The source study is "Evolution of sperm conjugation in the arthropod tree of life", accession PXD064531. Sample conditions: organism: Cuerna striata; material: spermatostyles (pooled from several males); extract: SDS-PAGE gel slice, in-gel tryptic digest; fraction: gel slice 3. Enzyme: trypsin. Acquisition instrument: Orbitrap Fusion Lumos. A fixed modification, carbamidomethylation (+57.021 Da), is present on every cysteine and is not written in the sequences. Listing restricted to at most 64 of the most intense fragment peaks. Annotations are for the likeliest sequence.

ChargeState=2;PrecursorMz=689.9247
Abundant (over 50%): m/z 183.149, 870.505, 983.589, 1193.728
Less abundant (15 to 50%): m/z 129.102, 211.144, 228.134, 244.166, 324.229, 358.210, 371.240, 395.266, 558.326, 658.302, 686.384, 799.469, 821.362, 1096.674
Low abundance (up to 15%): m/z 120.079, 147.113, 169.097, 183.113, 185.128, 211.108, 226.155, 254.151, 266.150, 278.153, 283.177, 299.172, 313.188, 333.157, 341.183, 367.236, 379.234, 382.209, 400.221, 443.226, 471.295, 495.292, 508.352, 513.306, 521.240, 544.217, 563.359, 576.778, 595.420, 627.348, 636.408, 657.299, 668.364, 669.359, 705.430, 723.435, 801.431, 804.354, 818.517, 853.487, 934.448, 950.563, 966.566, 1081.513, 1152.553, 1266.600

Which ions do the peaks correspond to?
mz,ion
147.11,y(1)
244.17,y(2)
358.21,y(3)
471.30,y(4)
558.33,y(5)
686.38,y(6)
799.47,y(7)
870.51,y(8)
983.59,y(9)
1096.67,y(10)
1193.73,y(11)
283.18,b(3)
129.10,y(1)-H2O
226.16,y(2)-H2O
341.18,y(3)-NH3
669.36,y(6)-NH3
853.49,y(8)-NH3
966.57,y(9)-NH3
169.10,b(2)-NH3
266.15,b(3)-NH3
379.23,b(4)-NH3
563.36,b(6)-NH3
183.15,int. PI-CO
185.13,int. IA
211.14,int. PI
313.19,int. ALQ
324.23,int. PII
395.27,int. PIIA
400.22,int. ALQS
443.23,int. QSIN
508.35,int. PIIAL
636.41,int. PIIALQ

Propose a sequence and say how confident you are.
GKPIIALQSINPK
Probability correct: 0.99
Probably co-isolated: LNAFLYHNEMK/2 at m/z 690.34, with b(2) 228.13, y(2) 278.15, b(3) 299.17, y(4) 521.24, y(5) 658.30, y(6) 821.36, y(7) 934.45, y(8) 1081.51, y(9) 1152.55, y(10) 1266.60